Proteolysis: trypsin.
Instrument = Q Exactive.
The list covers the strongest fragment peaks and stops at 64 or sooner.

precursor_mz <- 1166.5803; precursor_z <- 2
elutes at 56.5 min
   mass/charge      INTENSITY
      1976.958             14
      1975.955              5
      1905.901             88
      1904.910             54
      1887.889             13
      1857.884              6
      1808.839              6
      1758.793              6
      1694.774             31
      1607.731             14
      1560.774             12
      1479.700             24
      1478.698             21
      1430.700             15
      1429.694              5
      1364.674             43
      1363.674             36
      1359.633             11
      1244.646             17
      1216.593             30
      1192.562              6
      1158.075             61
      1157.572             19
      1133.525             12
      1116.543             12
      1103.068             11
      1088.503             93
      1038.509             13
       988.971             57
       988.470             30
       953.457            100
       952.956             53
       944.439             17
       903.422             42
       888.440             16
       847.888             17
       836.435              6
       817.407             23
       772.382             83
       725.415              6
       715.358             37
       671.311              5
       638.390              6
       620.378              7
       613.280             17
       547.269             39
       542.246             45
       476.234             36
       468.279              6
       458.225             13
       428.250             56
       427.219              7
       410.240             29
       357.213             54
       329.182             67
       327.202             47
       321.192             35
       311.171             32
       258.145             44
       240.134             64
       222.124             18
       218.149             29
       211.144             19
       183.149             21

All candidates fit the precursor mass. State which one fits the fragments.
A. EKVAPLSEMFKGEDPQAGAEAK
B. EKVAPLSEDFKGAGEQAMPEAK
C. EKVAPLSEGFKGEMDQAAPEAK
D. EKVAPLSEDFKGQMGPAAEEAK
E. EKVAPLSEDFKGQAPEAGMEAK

Candidate D.

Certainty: near certain, 99%
Matched peaks: PL-CO internal at 183.149, PL internal at 211.144, y2+ at 218.149, b2-H2O+ at 240.134, b2+ at 258.145, y3-H2O+ at 329.182, b3+ at 357.213, b4-H2O+ at 410.240, PLSE internal at 427.219, b4+ at 428.250, y4-H2O+ at 458.225, y4+ at 476.234, PLSED internal at 542.246, y5+ at 547.269, b6-H2O+ at 620.378, b6+ at 638.390, y7+ at 715.358, b7+ at 725.415, y8+ at 772.382, b8-H2O+ at 836.435, y16++ at 847.888, y9+ at 903.422, y18-NH3++ at 944.439, y18++ at 952.956, y18++ iso1 at 953.457, y19++ at 988.470, y19++ iso1 at 988.971, y11+ at 1088.503, b10+ at 1116.543, p-H2O++ at 1157.572, p-NH3++ at 1158.075, y12+ at 1216.593, b11+ at 1244.646, y13+ at 1363.674, y13+ iso1 at 1364.674, y14+ at 1478.698, y14+ iso1 at 1479.700, b14+ at 1560.774, y15+ at 1607.731, y16+ at 1694.774, y18-NH3+ at 1887.889, y18+ at 1904.910, y18+ iso1 at 1905.901, y19+ at 1975.955